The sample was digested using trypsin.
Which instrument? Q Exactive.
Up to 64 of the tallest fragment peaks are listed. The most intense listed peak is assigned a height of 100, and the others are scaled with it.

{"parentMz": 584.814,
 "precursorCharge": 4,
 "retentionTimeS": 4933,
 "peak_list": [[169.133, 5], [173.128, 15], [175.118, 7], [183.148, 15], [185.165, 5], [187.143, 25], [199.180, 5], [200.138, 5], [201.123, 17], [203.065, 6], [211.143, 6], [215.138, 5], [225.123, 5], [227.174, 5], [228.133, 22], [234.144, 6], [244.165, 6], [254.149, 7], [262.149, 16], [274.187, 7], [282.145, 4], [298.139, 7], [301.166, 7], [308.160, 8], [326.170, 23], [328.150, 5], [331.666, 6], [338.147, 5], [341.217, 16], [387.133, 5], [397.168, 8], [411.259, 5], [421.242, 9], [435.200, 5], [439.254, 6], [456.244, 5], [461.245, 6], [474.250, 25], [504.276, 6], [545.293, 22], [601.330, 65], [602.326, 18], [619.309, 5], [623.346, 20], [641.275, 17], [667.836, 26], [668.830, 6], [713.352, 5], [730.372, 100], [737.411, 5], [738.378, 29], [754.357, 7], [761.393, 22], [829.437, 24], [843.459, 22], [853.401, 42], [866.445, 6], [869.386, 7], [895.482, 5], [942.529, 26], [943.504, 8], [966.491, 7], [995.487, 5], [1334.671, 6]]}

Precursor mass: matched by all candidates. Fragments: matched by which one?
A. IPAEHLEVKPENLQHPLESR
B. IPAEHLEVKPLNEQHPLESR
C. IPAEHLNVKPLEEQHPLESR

Best fit: C
For the b and y ions, the match counts are 8 for A, 9 for B and 11 for C.

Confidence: high, 99%
Ion assignments:
y1 +R	175.118
y2 +S	262.149
y4 +LE	504.276
y5 +P	601.330
y5^2	301.166
y7 +QH	866.445
y8 +E	995.487
y10^2 +LE	619.309
y11 +P	1334.671
y11^2	667.836
b2 +IP	211.143
y14-H2O^2	829.437
a2	183.148
int. PAE	298.139
int. AEH	338.147
int. PAEH	435.200